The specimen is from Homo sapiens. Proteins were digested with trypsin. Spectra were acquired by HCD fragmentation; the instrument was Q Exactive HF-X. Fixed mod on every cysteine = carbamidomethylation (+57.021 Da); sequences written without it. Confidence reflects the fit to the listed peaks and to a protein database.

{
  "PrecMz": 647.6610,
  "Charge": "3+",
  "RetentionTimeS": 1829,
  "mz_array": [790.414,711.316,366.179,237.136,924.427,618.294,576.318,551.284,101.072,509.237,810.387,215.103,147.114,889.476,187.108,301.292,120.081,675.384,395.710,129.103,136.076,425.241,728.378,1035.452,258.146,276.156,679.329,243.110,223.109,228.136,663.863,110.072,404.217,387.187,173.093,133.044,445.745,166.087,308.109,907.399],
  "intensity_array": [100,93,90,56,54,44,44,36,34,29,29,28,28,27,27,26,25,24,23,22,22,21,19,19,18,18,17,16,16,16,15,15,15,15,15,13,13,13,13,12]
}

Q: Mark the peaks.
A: 101.072: imm. Q | 110.072: imm. H | 120.081: imm. F | 129.103: y1-H2O | 133.044: imm. C(cam) | 147.114: y1 | 187.108: internal VD-CO | 215.103: internal VD | 228.136: internal VQ | 237.136: b2 | 243.110: internal QN | 258.146: y2-H2O | 276.156: y2 | 308.109: internal CF | 366.179: b3 | 387.187: y3-NH3 | 395.710: b7^2 | 404.217: y3 | 425.241: internal PLVD | 551.284: y4 | 576.318: b5 | 675.384: b6 | 711.316: y5 | 790.414: b7 | 810.387: y6 | 889.476: b8 | 907.399: y7-NH3 | 924.427: y7 | 1035.452: y8-NH3

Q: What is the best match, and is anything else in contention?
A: VHEPLVDVQNVCFQEK [very high, 99%]

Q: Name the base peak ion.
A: m/z 790.414: b7, the first 7 residues (VHEPLVD), charge 1+.